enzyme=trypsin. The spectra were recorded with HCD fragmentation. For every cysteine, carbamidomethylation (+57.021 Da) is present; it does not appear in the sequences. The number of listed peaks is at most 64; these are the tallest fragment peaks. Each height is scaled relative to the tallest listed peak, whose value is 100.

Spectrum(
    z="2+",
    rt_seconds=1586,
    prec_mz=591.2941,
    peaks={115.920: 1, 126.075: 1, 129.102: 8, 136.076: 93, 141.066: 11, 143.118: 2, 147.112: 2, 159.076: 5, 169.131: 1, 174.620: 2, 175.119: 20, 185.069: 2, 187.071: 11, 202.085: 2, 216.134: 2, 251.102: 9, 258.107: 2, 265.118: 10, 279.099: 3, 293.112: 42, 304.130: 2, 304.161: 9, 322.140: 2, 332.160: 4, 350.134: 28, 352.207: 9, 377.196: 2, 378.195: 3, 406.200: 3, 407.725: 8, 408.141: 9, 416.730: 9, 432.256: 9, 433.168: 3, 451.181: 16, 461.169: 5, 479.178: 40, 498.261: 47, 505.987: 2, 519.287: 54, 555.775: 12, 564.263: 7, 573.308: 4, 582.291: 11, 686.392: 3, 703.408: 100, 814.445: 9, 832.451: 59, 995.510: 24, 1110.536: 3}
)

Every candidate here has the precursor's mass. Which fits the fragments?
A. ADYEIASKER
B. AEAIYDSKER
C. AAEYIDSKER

A
Per candidate, the matched b and y ions number 15 for A, 6 for B and 6 for C.

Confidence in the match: firm
Marked peaks:
m/z 136.076: immonium Y
m/z 159.076: a2
m/z 175.119: y1
m/z 187.071: b2
m/z 216.134: internal SK
m/z 251.102: internal DY-CO
m/z 265.118: internal YE-CO
m/z 279.099: internal DY
m/z 293.112: internal YE
m/z 304.161: y2
m/z 322.140: a3
m/z 350.134: b3
m/z 352.207: y6++
m/z 406.200: internal YEI
m/z 407.725: y7-H2O++
m/z 408.141: internal DYE
m/z 416.730: y7++
m/z 432.256: y3
m/z 451.181: a4
m/z 461.169: b4-H2O
m/z 479.178: b4
m/z 498.261: y8++
m/z 519.287: y4
m/z 555.775: y9++
m/z 582.291: prec-H2O++
m/z 703.408: y6
m/z 814.445: y7-H2O
m/z 832.451: y7
m/z 995.510: y8
m/z 1110.536: y9